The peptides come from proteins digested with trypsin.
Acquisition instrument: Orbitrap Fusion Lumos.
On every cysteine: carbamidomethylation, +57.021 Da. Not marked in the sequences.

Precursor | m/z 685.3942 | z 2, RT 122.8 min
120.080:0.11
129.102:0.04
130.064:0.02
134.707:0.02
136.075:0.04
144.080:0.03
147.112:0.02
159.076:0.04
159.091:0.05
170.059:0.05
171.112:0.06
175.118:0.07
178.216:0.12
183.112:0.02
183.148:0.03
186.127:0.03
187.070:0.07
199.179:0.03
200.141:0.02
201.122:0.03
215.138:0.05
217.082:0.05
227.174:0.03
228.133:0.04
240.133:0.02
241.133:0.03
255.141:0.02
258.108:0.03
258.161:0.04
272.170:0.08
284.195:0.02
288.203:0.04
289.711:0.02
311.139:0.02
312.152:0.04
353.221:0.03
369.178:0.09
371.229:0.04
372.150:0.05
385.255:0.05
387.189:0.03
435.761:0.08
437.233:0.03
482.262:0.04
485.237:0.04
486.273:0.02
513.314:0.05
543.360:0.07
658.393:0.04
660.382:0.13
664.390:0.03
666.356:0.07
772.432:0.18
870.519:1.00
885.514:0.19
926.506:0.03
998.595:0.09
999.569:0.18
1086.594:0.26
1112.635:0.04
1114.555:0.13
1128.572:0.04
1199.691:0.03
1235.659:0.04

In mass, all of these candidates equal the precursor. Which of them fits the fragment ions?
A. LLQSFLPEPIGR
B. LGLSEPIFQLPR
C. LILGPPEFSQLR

LGLSEPIFQLPR, option B. Ion types: b and y; matched: 2 for A, 13 for B and 3 for C.

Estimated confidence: 99%
Peaks accounted for: 175.118 y_1, 272.170 y_2, 385.255 y_3, 513.314 y_4, 660.382 y_5, 870.519 y_7, 435.761 y_7^2, 999.569 y_8, 1086.594 y_9, 1199.691 y_10, 171.112 b_2, 284.195 b_3, 371.229 b_4, 255.141 y_2-NH3, 353.221 b_4-H2O, 482.262 b_5-H2O, 183.112 LS-H2O internal, 201.122 LS internal, 217.082 SE internal, 387.189 GLSE internal, 486.273 PIFQ internal, 120.080 Imm-F